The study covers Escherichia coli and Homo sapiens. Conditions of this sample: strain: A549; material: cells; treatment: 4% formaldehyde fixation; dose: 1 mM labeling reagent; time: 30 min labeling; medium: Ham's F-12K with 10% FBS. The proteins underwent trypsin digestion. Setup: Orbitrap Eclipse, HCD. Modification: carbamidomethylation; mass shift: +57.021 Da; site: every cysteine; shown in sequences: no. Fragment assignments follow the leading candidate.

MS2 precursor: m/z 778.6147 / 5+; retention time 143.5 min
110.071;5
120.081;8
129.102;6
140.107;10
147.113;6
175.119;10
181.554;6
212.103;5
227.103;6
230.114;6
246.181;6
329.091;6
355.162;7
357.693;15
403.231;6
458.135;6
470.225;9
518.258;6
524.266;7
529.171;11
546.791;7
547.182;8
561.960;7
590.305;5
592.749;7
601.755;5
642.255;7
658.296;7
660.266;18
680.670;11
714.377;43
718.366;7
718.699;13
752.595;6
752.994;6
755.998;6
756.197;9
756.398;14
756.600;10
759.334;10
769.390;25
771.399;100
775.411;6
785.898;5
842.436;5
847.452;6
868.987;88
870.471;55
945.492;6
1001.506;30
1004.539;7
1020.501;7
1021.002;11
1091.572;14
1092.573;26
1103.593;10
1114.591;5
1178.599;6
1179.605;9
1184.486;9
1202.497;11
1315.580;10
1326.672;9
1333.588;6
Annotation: no assignments
Top candidate: not identified
Precursor neutral mass: 3888.037 Da